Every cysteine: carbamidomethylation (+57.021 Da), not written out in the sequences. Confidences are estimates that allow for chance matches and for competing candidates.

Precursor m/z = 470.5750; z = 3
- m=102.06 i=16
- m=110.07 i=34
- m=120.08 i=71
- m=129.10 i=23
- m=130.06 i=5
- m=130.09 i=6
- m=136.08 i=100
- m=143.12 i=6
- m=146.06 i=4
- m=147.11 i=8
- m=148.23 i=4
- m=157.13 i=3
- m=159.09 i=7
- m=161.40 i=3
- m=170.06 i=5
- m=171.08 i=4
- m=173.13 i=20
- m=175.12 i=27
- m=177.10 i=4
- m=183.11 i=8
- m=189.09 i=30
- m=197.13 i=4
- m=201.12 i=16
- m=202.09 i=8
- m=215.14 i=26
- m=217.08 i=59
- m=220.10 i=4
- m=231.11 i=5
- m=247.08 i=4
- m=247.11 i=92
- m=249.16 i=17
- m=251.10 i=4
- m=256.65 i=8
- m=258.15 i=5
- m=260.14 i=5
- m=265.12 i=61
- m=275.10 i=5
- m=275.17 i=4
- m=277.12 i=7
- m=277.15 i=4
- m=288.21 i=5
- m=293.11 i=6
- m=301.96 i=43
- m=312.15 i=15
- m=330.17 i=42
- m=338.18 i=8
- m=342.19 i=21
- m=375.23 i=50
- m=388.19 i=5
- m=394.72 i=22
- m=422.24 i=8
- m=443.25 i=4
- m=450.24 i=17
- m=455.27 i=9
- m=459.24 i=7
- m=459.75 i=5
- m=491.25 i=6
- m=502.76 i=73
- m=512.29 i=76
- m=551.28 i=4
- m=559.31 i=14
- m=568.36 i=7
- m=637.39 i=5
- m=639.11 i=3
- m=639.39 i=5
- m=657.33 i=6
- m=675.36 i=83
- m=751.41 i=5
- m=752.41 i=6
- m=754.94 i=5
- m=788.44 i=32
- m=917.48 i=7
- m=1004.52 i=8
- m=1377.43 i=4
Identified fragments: 175.12: y(1) | 288.21: y(2) | 375.23: y(3) | 512.29: y(4) | 256.65: y(4)^2 | 675.36: y(5) | 338.18: y(5)^2 | 788.44: y(6) | 394.72: y(6)^2 | 917.48: y(7) | 459.24: y(7)^2 | 1004.52: y(8) | 502.76: y(8)^2 | 559.31: y(9)^2 | 293.11: b(2) | 450.24: y(7)-H2O^2 | 275.10: b(2)-H2O | 388.19: b(3)-H2O | 102.06: a(1) | 265.12: a(2) | 173.13: LS-CO internal | 183.11: LS-H2O internal | 189.09: SE-CO internal | 201.12: LS internal | 217.08: SE internal | 249.16: YL-CO internal | 277.15: YL internal | 312.15: LSE-H2O internal | 330.17: LSE internal | 443.25: LSEI internal | 110.07: imm H | 136.08: imm Y
First choice: EYLSEIYHSIR (almost certain, 99%)
Modifications: none
Calculated mass: 1408.6987 Da
Mass error: +3.2 ppm
Precursor neutral mass: 1408.703 Da
Order not shown by the fragments: E1-Y2

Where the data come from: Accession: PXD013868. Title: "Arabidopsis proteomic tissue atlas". The biological source of the sample is Arabidopsis thaliana. The sample: strain: Columbia-0; genotype: wild type. Proteins were subjected to digestion with trypsin. Mass spectrometer: Q Exactive HF. Fragmentation method: HCD.